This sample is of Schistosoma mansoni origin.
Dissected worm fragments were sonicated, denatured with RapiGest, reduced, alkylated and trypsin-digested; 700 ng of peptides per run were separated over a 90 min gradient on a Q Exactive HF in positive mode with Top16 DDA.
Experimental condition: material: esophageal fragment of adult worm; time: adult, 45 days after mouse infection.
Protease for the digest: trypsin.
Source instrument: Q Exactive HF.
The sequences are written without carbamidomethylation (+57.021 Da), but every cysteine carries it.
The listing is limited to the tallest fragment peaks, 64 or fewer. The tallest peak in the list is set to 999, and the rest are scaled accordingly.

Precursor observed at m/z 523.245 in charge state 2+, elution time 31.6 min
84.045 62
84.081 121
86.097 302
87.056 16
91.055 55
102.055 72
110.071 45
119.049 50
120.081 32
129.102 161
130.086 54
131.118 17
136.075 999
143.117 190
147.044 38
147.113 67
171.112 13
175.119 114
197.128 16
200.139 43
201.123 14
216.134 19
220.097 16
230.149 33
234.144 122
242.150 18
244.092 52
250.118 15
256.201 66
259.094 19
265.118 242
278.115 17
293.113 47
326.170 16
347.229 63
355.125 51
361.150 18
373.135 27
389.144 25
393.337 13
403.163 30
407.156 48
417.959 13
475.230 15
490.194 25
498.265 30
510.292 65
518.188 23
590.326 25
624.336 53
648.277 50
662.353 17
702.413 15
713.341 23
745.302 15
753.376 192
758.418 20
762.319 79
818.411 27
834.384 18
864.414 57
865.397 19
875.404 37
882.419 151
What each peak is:
84.045 → imm E-H2O
84.081 → imm K-NH3
86.097 → imm L/I
87.056 → imm N
102.055 → imm E
129.102 → y1-H2O
130.086 → y1-NH3
136.075 → imm Y
147.113 → y1
201.123 → int LS
216.134 → y2-H2O
234.144 → y2
244.092 → int EN
250.118 → int NY-CO
259.094 → int EE
265.118 → a2
278.115 → int NY
293.113 → b2
347.229 → y3
355.125 → int EEN-H2O
373.135 → int EEN
389.144 → int ENY-H2O
407.156 → int ENY
510.292 → y4
518.188 → b4-H2O
624.336 → y5
753.376 → y6
864.414 → y7-H2O
865.397 → y7-NH3
882.419 → y7
Shortlist:
1. YEENYLSK | 0.99
Matched intensity: 72%
Backbone bonds with an ion: 7 of 7
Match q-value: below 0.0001
Measured neutral mass: 1044.475 Da
Residues whose order the peaks leave open: none